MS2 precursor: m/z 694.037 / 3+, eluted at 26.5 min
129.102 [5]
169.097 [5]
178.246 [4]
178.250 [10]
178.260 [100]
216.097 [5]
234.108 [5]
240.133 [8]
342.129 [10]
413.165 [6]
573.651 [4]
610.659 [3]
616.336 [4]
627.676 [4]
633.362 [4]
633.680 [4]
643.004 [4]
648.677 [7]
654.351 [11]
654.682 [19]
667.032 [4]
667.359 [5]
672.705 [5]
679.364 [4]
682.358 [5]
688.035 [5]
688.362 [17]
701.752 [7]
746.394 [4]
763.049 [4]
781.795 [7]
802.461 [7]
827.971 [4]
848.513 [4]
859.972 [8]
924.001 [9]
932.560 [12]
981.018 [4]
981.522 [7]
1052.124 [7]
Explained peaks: 234.108 y(2); 746.394 b(7); 802.461 b(14)^2; 859.972 b(15)^2; 924.001 b(16)^2; 981.018 b(17)^2; 216.097 y(2)-H2O; 672.705 prec-CH4SO^3; 688.035 prec-H2O^3; 688.362 prec-NH3^3; 981.522 b(17)^2 13C
Peptide matches:
- GPNNHLLKNM(ox)KKIVDQNT, good, 90%
Mods: oxidation on M10; Molecular formula: C88H150N28O28S; Calculated mass: 2079.0895 Da; Cleavages seen: 5 of 17; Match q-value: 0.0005; Source protein: Carboxypeptidase E (CPE, P16870); Position in protein: 206-223; Organism: Homo sapiens; Precursor neutral mass: 2079.089 Da

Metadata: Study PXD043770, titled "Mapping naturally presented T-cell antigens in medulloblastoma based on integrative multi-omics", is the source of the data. The sample comes from Homo sapiens. Conditions of this sample: material: brain tumor tissue; clinical group: medulloblastoma; extract: HLA class II immunoprecipitation (Tü39 and L243). No protease digestion was performed before the peptides were measured. Mass spectrometer: Orbitrap Fusion Lumos. Fragmentation method: HCD.